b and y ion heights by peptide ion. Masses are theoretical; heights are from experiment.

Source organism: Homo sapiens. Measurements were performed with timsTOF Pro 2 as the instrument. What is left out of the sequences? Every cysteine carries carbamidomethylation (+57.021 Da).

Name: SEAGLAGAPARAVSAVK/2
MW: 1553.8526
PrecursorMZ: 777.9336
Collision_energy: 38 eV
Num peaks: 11
458.225 73 b5
529.262 35 b6
586.283 51 b7
657.320 64 b8
898.547 100 y9
1026.605 29 y11
1097.643 57 y12
1151.617 44 b13
1210.727 27 y13
1309.686 6 b15
1408.754 11 b16

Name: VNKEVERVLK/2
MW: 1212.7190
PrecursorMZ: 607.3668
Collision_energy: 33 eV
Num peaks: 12
260.197 87 y2
471.256 50 b4
515.366 71 y4
644.409 43 y5
699.367 46 b6
743.477 100 y6
855.468 56 b7
872.520 73 y7
954.537 43 b8
1000.615 38 y8
1067.621 17 b9
1114.658 97 y9

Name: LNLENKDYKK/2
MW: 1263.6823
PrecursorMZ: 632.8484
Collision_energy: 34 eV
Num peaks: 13
341.218 64 b3
438.271 49 y3
470.261 72 b4
553.298 34 y4
681.393 62 y5
712.399 52 b6
795.436 72 y6
827.426 100 b7
924.479 59 y7
990.489 32 b8
1037.563 96 y8
1118.584 58 b9
1151.605 36 y9

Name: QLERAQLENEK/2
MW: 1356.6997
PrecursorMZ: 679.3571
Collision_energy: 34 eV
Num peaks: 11
390.198 100 y3
632.325 57 y5
726.389 28 b6
760.384 90 y6
831.421 78 y7
839.473 63 b7
968.516 86 b8
987.522 79 y8
1082.559 54 b9
1116.564 82 y9
1211.601 94 b10

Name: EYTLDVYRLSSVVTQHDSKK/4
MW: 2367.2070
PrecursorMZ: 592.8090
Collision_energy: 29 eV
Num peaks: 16
362.240 51 y3
422.220 100 y7^2+
471.754 42 y8^2+
477.267 74 y4
521.288 74 y9^2+
564.804 94 y10^2+
608.320 54 y11^2+
614.326 50 y5
664.330 74 b11^2+
742.384 57 y6
763.398 51 b13^2+
843.432 50 y7
873.979 87 y15^2+
942.500 77 y8
988.034 95 y17^2+
1047.510 77 b18^2+

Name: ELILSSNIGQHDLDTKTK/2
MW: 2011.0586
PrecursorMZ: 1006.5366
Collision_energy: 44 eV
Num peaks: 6
248.160 95 y2
477.303 100 y4
820.441 81 y7
1142.580 26 y10
1307.659 85 b12
1543.771 65 y14

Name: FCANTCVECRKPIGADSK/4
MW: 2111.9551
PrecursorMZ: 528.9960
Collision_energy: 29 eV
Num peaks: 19
234.145 67 y2
308.106 27 b2
344.187 43 y7^2+
379.143 28 b3
420.209 22 y4
477.230 35 y5
493.186 40 b4
566.301 53 y10^2+
590.314 37 y6
594.234 42 b5
630.822 19 y11^2+
680.356 100 y12^2+
687.367 88 y7
754.265 27 b6
760.371 47 y13^2+
810.895 44 y14^2+
867.917 41 y15^2+
903.435 26 y16^2+
1260.636 22 y11

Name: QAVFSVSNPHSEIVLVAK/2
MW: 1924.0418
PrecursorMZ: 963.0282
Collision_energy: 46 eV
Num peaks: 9
299.171 100 b3
430.302 88 y4
533.272 16 b5
642.455 64 y6
995.588 52 y9
1092.641 44 y10
1206.684 50 y11
1293.716 27 y12
1608.838 8 b15